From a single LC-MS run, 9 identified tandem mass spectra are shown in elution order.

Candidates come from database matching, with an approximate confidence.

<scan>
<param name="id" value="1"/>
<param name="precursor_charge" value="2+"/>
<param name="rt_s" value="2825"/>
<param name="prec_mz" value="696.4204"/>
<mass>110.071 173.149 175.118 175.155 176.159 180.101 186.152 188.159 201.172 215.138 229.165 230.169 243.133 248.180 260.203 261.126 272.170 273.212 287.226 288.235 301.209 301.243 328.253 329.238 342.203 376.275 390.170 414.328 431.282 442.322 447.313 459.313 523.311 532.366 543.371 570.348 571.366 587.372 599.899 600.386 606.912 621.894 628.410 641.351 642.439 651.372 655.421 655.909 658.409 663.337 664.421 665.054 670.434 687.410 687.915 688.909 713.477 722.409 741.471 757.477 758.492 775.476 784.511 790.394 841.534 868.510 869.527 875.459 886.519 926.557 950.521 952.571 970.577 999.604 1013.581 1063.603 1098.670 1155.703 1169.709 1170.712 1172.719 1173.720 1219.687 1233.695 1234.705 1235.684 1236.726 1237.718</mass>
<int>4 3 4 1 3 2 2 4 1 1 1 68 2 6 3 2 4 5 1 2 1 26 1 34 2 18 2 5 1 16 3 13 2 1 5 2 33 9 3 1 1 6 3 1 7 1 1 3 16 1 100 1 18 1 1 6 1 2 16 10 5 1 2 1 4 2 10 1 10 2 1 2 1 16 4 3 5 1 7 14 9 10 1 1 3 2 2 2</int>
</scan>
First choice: [TMT6plex]-VIEVAQM[Oxidation]K[TMT6plex] (confidence 99%)
Calculated monoisotopic mass: 1390.8260 Da; Share of listed intensity explained: 73%
What each peak is: 230.17 tag ion | 301.24 a1 | 329.24 b1 | 342.20 IEV internal | 376.28 y1 | 414.33 a2 | 442.32 b2 | 459.31 y2-64 | 523.31 y2 | 543.37 a3 | 571.37 b3 | 587.37 y3-64 | 642.44 a4 | 651.37 y3 | 658.41 y4-64 | 664.42 parent-64^2 | 670.43 b4 | 687.41 parent-18^2 | 687.92 parent-18^2 M+1 | 713.48 a5 | 722.41 y4 | 741.47 b5 | 757.48 y5-64 | 841.53 a6 | 869.53 b6 | 886.52 y6-64 | 950.52 y6 | 952.57 b7-64 | 999.60 y7-64 | 1063.60 y7

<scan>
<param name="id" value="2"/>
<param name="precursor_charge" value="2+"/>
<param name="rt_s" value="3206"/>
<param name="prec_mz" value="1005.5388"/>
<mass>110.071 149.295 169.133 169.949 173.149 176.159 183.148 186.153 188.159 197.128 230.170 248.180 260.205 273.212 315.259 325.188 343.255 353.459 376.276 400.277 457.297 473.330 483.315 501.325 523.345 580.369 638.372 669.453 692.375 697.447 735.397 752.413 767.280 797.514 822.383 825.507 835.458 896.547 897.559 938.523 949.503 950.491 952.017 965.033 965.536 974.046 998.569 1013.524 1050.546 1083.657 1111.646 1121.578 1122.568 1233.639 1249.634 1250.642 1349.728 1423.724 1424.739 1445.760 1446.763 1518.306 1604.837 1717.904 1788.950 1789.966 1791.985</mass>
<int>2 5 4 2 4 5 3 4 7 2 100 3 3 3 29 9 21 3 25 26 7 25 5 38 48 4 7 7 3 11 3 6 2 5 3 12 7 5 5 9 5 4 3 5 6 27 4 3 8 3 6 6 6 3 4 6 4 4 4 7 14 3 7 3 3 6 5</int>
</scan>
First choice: [TMT6plex]-IGTPVQATNM[Oxidation]NDFK[TMT6plex] (confidence 99%)
Calculated monoisotopic mass: 2009.0658 Da; Share of listed intensity explained: 70%
What each peak is: 169.13 PV-28 internal | 197.13 PV internal | 230.17 tag ion | 315.26 a1 | 325.19 PVQ internal | 343.26 b1 | 376.28 y1 | 400.28 b2 | 473.33 a3 | 483.32 b3-18 | 501.33 b3 | 523.35 y2 | 580.37 b4-18 | 638.37 y3 | 669.45 a5 | 697.45 b5 | 735.40 y4-17 | 752.41 y4 | 797.51 a6 | 825.51 b6 | 835.46 y5-64 | 896.55 b7 | 897.56 b7 M+1 | 949.50 y6-64 | 1050.55 y7-64 | 1121.58 y8-64 | 1249.63 y9-64 | 1250.64 y9-64 M+1 | 1445.76 y11-64

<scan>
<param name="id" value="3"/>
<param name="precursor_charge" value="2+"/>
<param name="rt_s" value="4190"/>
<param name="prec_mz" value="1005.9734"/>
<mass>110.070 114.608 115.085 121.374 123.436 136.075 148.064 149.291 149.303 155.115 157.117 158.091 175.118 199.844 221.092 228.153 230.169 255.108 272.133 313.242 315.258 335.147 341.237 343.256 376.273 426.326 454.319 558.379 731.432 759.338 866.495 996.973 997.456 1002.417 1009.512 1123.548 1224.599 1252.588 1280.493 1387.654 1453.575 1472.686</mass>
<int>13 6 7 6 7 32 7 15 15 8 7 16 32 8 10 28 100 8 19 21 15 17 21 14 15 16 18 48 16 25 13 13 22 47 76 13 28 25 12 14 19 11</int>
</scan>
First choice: [TMT6plex]-LVAW[Dioxidation]YDNEYGYSNR (confidence 85%)
Calculated monoisotopic mass: 2009.9322 Da; Share of listed intensity explained: 61%
What each peak is: 136.08 Y immonium | 158.09 y1-17 | 175.12 y1 | 221.09 YG internal | 230.17 tag ion | 272.13 y2-17 | 315.26 a1 | 343.26 b1 | 731.43 b4 | 759.34 y6 | 996.97 parent-18^2 | 997.46 parent-17^2 | 1002.42 y8 | 1009.51 b6 | 1123.55 b7 | 1224.60 a8 | 1252.59 b8 | 1280.49 y10 | 1472.69 b10

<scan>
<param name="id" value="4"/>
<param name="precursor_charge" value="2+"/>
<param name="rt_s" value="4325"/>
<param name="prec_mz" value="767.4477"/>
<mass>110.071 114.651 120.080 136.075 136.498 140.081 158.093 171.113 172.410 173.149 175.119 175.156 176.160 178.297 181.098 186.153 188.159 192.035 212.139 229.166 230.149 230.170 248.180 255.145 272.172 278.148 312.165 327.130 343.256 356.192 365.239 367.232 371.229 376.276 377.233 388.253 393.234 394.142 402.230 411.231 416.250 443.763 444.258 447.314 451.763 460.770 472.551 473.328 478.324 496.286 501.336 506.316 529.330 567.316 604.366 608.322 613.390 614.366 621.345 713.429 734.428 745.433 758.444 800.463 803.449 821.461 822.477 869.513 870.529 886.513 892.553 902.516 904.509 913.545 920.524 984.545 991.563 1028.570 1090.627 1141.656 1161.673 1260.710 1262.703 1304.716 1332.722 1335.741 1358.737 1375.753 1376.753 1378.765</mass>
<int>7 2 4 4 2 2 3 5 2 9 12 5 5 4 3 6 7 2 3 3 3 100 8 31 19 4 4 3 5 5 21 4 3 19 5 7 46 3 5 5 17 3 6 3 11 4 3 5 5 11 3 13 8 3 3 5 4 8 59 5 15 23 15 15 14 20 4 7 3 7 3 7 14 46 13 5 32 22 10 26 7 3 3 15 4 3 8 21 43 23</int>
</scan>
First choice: [TMT6plex]-YIDISVAVATPR (confidence 99%)
Calculated monoisotopic mass: 1532.8765 Da; Share of listed intensity explained: 59%
What each peak is: 136.08 Y immonium | 158.09 y1-17 | 171.11 VA internal | 175.12 y1 | 230.17 tag ion | 255.15 y2-17 | 272.17 y2 | 356.19 y3-17 | 365.24 a1 | 371.23 ISVA internal | 393.23 b1 | 444.26 y4 | 478.32 a2 | 506.32 b2 | 614.37 y6 | 621.35 b3 | 713.43 y7 | 734.43 b4 | 758.44 parent-18^2 | 800.46 y8 | 803.45 b5-18 | 821.46 b5 | 902.52 b6-18 | 913.55 y9 | 920.52 b6 | 991.56 b7 | 1028.57 y10 | 1090.63 b8 | 1141.66 y11 | 1161.67 b9 | 1262.70 b10

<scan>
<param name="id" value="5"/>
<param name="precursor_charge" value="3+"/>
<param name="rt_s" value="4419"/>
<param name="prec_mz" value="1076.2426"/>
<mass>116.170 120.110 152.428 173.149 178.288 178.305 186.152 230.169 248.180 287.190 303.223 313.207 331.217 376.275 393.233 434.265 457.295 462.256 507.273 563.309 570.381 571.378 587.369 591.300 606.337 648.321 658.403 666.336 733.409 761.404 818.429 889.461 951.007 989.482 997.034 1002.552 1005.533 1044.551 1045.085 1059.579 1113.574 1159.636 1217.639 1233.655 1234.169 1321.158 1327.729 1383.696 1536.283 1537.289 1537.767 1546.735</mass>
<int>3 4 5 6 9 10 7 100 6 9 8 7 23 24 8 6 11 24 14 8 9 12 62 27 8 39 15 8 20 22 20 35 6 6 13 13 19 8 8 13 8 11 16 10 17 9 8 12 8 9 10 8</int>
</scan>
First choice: [TMT6plex]-TMEGIGAIGGTPPAFNRPAPGAEFAPNK[TMT6plex] (confidence 99%)
Calculated monoisotopic mass: 3225.7010 Da; Share of listed intensity explained: 70%
What each peak is: 230.17 tag ion | 303.22 a1 | 331.22 b1 | 376.28 y1 | 434.27 a2 | 462.26 b2 | 563.31 a3 | 587.37 y3 | 591.30 b3 | 648.32 b4 | 658.40 y4 | 733.41 y12-18^2 | 761.40 b5 | 818.43 b6 | 889.46 b7 | 997.03 y17-17^2 | 1002.55 b8 | 1005.53 y17^2 | 1044.55 y8-18 | 1059.58 b9 | 1159.64 y9 | 1217.64 b11 | 1233.66 y23^2 | 1327.73 y11

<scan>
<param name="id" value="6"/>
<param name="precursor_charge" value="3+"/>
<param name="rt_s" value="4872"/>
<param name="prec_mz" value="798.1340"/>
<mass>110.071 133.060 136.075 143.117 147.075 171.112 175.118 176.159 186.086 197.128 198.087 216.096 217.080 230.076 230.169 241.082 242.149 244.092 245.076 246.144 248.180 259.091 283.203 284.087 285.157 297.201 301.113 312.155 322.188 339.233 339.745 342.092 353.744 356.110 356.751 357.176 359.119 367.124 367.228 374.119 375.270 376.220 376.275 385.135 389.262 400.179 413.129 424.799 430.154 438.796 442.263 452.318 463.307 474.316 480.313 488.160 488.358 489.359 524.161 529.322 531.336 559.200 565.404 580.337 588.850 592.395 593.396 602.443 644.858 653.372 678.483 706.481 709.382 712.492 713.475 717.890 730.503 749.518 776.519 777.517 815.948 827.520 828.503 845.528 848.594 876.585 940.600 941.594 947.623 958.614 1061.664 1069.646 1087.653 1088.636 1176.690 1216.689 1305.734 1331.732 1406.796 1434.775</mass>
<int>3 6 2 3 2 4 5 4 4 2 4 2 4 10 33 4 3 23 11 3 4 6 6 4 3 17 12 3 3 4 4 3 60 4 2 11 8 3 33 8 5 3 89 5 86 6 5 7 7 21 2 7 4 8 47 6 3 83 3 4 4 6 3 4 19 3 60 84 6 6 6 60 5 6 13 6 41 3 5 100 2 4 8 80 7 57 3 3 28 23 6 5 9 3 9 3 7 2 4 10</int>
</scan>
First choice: [TMT6plex]-HILLAVANDEELN[Deamidated]QLLK[TMT6plex] (confidence 99%)
Calculated monoisotopic mass: 2391.3779 Da; Share of listed intensity explained: 91%
What each peak is: 110.07 H immonium | 143.12 AV-28 internal | 171.11 AV internal | 186.09 AN internal | 216.10 N[Deamidated]Q-28 internal | 217.08 DE-28 internal | 230.08 ND internal | 230.17 tag ion | 241.08 EE-18 internal | 242.15 QL internal | 244.09 N[Deamidated]Q internal | 245.08 DE internal | 259.09 EE internal | 285.16 VAN internal | 297.20 b3^2 | 301.11 AND internal | 339.23 a1 | 353.74 b4^2 | 356.11 DEE-18 internal | 357.18 LN[Deamidated]Q internal | 359.12 NDE internal | 367.23 b1 | 374.12 DEE internal | 376.28 y1 | 389.26 b5^2 | 400.18 VAND internal | 430.15 ANDE internal | 438.80 b6^2 | 452.32 a2 | 474.32 b7^2 | 480.31 b2 | 488.16 NDEE internal | 489.36 y2 | 531.34 b8^2 | 565.40 a3 | 580.34 b9-17^2 | 588.85 b9^2 | 593.40 b3 | 602.44 y3 | 644.86 b10-17^2 | 653.37 b10^2 | 678.48 a4 | 706.48 b4 | 709.38 b11-17^2 | 712.49 y4-18 | 713.48 y4-17 | 717.89 b11^2 | 730.50 y4 | 749.52 a5 | 777.52 b5 | 828.50 y5-17 | 845.53 y5 | 848.59 a6 | 876.59 b6 | 941.59 y6-17 | 947.62 b7 | 958.61 y6 | 1061.66 b8 | 1069.65 y7-18 | 1087.65 y7 | 1176.69 b9 | 1216.69 y8 | 1305.73 b10 | 1331.73 y9 | 1434.78 b11

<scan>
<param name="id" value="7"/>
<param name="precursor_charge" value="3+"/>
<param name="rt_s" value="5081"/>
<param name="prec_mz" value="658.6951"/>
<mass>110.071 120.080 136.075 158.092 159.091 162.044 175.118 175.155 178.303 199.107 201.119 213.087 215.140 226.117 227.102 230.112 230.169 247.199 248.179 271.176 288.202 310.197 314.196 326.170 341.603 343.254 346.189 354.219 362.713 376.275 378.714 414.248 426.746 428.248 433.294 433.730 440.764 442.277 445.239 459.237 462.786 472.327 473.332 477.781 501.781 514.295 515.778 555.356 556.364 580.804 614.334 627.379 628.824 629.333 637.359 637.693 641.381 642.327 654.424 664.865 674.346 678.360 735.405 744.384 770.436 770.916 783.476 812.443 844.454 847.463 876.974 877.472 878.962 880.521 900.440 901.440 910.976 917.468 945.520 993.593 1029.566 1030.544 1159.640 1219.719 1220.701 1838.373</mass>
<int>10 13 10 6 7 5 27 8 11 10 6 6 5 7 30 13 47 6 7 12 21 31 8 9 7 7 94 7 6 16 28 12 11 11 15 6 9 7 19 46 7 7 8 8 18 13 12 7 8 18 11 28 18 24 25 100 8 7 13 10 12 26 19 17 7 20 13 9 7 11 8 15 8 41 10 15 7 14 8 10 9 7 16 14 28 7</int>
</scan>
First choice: [TMT6plex]-W[Trp->Kynurenin]RDPELPEVLAM[Oxidation]LR (confidence 85%)
Calculated monoisotopic mass: 1973.0607 Da; Share of listed intensity explained: 36%
What each peak is: 158.09 y1-17 | 159.09 W immonium | 175.12 y1 | 230.17 tag ion | 271.18 y2-17 | 288.20 y2 | 326.17 PEV internal | 346.19 b3^2 | 442.28 y4-64 | 459.24 b5^2 | 515.78 b6^2 | 555.36 y5-64 | 628.82 b8^2 | 637.36 parent-64^3 | 654.42 y6-64 | 674.35 b3-17 | 678.36 b9^2 | 847.46 y7 | 880.52 y8-64 | 900.44 b5-17 | 917.47 b5 | 1030.54 b6

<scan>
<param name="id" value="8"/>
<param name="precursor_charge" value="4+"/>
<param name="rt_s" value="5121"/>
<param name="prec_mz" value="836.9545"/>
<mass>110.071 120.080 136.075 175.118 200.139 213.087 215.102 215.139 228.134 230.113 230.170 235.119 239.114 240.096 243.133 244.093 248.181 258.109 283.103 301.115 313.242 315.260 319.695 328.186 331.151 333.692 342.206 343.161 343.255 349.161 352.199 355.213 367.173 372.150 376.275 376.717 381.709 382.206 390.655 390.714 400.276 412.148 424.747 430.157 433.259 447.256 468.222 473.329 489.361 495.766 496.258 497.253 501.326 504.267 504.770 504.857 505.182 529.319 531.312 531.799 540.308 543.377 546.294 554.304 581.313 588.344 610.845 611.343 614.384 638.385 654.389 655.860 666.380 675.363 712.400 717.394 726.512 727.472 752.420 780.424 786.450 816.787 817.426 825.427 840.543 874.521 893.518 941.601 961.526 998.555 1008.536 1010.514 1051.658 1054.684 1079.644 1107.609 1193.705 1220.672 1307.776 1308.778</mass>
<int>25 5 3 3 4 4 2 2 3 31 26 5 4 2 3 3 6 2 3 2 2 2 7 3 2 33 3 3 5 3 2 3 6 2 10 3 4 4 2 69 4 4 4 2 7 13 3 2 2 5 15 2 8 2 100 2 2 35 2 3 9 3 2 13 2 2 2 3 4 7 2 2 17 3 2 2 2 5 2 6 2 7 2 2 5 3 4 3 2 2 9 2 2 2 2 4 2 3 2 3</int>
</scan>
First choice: [TMT6plex]-LGEHNIDVLEGNEQFINAAK[TMT6plex]IITHPN (confidence 99%)
Calculated monoisotopic mass: 3343.7930 Da; Share of listed intensity explained: 80%
What each peak is: 110.07 H immonium | 120.08 F immonium | 200.14 NI-28 internal | 213.09 y2-17 | 215.10 DV internal | 215.14 IT internal | 228.13 NI internal | 230.11 y2 | 230.17 tag ion | 235.12 HP internal | 239.11 TH internal | 240.10 EQ-18 internal | 243.13 LE internal | 244.09 NE internal | 258.11 EQ internal | 283.10 EGN-18 internal | 301.12 EGN internal | 315.26 a1 | 328.19 IDV internal | 333.69 b4^2 | 342.21 VLE internal | 343.16 NID internal | 343.26 b1 | 349.16 y3-18 | 352.20 ITH internal | 367.17 y3 | 372.15 NEQ internal | 381.71 b5-18^2 | 382.21 b5-17^2 | 390.71 b5^2 | 400.28 b2 | 430.16 EGNE internal | 447.26 b6^2 | 468.22 y4 | 495.77 b7-18^2 | 496.26 b7-17^2 | 501.33 a3 | 504.77 b7^2 | 529.32 b3 | 554.30 b8^2 | 581.31 y5 | 610.85 b9^2 | 614.38 NAAK[TMT6plex] internal | 638.39 a4 | 654.39 y10^2 | 666.38 b4 | 675.36 b10^2 | 780.42 b5 | 825.43 b13^2 | 893.52 b6 | 961.53 y15-17^2 | 998.56 y16^2 | 1008.54 b7 | 1010.51 b16-18^2 | 1051.66 y7 | 1107.61 b8 | 1193.71 y9 | 1220.67 b9 | 1307.78 y10 | 1308.78 y10 M+1

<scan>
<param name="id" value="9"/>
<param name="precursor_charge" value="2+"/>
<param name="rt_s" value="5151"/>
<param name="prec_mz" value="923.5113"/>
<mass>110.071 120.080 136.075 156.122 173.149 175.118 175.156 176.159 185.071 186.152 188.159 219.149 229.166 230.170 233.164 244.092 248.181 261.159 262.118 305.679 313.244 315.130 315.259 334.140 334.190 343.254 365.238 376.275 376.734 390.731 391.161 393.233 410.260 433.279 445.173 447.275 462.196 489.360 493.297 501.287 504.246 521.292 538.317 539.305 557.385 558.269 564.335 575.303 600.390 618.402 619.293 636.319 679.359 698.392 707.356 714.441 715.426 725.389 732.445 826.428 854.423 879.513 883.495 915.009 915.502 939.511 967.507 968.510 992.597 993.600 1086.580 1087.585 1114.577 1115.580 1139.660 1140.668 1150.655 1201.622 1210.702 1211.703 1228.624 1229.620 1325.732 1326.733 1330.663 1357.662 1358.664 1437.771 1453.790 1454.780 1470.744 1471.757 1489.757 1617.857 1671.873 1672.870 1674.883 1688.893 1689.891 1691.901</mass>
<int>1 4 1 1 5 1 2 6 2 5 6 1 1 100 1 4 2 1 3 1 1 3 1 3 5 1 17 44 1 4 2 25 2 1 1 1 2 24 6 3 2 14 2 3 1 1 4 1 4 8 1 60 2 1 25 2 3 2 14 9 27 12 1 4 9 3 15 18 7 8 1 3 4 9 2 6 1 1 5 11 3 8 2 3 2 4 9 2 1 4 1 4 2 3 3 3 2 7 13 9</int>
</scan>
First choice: [TMT6plex]-YQDAFLFNELK[TMT6plex] (confidence 99%)
Calculated monoisotopic mass: 1845.0078 Da; Share of listed intensity explained: 72%
What each peak is: 120.08 F immonium | 136.08 Y immonium | 230.17 tag ion | 233.16 FL-28 internal | 244.09 QD internal | 261.16 FL internal | 262.12 FN internal | 315.13 QDA internal | 334.14 DAF internal | 365.24 a1 | 376.28 y1 | 391.16 FNE internal | 393.23 b1 | 462.20 QDAF internal | 489.36 y2 | 493.30 a2 | 504.25 LFNE internal | 521.29 b2 | 600.39 y3-18 | 618.40 y3 | 619.29 b3-17 | 636.32 b3 | 679.36 a4 | 707.36 b4 | 714.44 y4-18 | 732.45 y4 | 826.43 a5 | 854.42 b5 | 879.51 y5 | 939.51 a6 | 967.51 b6 | 968.51 b6 M+1 | 992.60 y6 | 993.60 y6 M+1 | 1086.58 a7 | 1114.58 b7 | 1139.66 y7 | 1210.70 y8 | 1228.62 b8 | 1325.73 y9 | 1357.66 b9 | 1453.79 y10 | 1470.74 b10

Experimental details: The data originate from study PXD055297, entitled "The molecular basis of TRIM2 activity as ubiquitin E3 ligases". The study's record names Homo sapiens and Mus musculus. Sample conditions: method: TMT isobaric labelling, high pH reversed-phase fractionation, nanoLC-MS/MS DDA; fraction: fraction 3. Cleaved with trypsin. Fragmented using HCD.